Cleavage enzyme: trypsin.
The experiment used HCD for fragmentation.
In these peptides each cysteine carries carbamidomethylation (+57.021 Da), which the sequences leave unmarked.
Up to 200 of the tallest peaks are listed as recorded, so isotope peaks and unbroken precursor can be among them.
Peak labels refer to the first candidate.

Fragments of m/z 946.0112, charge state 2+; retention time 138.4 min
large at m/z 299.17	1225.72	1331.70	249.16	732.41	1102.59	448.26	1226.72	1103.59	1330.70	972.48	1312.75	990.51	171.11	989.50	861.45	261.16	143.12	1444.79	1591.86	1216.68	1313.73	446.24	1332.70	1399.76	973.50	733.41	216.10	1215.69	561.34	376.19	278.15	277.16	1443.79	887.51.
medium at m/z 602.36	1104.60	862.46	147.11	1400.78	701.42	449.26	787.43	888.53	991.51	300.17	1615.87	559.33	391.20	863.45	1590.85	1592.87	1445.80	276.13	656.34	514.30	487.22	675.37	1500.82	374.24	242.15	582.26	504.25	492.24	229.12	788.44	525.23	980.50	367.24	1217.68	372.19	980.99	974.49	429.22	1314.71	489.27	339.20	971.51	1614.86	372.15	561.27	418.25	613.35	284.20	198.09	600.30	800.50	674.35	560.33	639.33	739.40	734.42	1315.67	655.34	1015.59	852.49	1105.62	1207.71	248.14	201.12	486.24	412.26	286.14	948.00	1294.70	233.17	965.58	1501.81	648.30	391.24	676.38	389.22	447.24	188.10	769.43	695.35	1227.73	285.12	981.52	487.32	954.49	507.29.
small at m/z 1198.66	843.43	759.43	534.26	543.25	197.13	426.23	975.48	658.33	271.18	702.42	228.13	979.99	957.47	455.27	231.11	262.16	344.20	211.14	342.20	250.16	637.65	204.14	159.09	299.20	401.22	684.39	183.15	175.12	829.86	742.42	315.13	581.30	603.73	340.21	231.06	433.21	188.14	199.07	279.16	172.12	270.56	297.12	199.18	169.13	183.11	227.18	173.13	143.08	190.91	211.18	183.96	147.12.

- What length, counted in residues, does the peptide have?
  Its length is 18 residues.

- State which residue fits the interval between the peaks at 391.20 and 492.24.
  Spacing 101.04 -> threonine (T), residue mass 101.05.

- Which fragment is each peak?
  y1 +K at 147.11, y2 +G at 204.14, y3 +G at 261.16, y4 +L at 374.24, y5 +L at 487.32, y6 +D at 602.36, y7 +V at 701.42, y8 +V at 800.50, y9 +S at 887.51, y10 +Q at 1015.59, y12 +PL at 1225.72, y12++ at 613.35, y13 +S at 1312.75, y14 +S at 1399.76, y15 +T at 1500.82, y16 +N at 1614.86, b2 +YI at 277.16, b3 +N at 391.20, b4 +T at 492.24, y7-NH3 at 684.39, y12-H2O at 1207.71, b5-H2O at 561.27, b6-H2O at 648.30, a2 at 249.16, int. LGG at 228.13, int. LLG at 284.20, int. PLQ at 339.20, int. DLL at 342.20, int. SPLQ at 426.23, a2 13C at 250.16, y3 13C at 262.16, y7 13C at 702.42, y12 13C at 1226.72, y12 13C2 at 1227.73, y15 13C at 1501.81

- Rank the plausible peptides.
  YINTSSPLQSVVDLLGGK
P(correct): 99%
Likely co-fragmented peptide: GLQFLDLIQEGNIGLMK (2+), giving b2 at 171.11, y2 at 278.15, b3 at 299.17, b4 at 446.24, y4 at 448.26, b5 at 559.33, y5 at 561.34, b6 at 674.35, y7 at 732.41, b7 at 787.43, y8 at 861.45, y9 at 989.50, y10 at 1102.59, y12 at 1330.70, y13 at 1443.79, y14 at 1590.85